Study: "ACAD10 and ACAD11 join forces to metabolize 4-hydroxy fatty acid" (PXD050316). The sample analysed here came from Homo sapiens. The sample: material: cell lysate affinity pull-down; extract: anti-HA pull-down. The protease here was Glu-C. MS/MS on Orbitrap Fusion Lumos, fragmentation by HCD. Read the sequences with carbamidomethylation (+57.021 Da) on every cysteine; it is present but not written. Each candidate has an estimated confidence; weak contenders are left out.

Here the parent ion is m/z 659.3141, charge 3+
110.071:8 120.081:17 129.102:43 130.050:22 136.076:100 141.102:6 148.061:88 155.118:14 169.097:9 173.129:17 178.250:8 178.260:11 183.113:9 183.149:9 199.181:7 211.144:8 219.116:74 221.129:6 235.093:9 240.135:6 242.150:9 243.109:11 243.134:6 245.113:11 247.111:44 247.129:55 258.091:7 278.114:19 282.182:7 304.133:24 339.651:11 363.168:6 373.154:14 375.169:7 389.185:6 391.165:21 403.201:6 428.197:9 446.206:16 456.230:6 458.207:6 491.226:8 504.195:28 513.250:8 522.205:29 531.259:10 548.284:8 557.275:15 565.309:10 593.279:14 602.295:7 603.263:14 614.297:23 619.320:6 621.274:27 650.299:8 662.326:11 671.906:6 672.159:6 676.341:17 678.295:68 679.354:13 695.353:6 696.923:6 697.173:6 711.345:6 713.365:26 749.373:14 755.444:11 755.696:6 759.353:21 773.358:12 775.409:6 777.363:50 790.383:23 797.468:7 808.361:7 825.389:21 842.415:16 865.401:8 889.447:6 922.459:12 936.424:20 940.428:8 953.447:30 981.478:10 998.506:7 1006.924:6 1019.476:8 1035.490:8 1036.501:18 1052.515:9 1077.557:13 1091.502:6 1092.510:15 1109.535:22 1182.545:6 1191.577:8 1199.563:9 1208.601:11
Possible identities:
#1 M[+15.9949]VGSMVGVYNGKTFNQVE - 99%
Modifications: oxidation on M1 | Formula: C85H134N22O28S2 | Theoretical neutral mass: 1974.9179 Da | Mass error: +1.3 ppm | Bond coverage: 11 of 17 | Neutral mass: 1974.920 Da
Assigned peaks:
y1	148.061
y2	247.129
y8	922.459
y9	1036.501
y10	1199.563
b2	247.111
b3	304.133
b4	391.165
b5	522.205
b6	621.274
b7	678.295
b8	777.363
b9	940.428
b16++	865.401
y1-H2O	130.050
y9-NH3	1019.476
y10-NH3	1182.545
b2-CH4SO	183.113
b3-CH4SO	240.135
b4-H2O	373.154
b5-CH4SO	458.207
b5-H2O	504.195
b6-CH4SO	557.275
b6-H2O	603.263
b7-CH4SO	614.297
b8-CH4SO	713.365
b8-H2O	759.353
a2	219.116
a4	363.168
a6	593.279
a7	650.299
a8	749.373
int(NQ)	243.109
int(YN)	278.114
int(VGSM)	375.169
int(TFNQ)	491.226
imm(F)	120.081
imm(Y)	136.076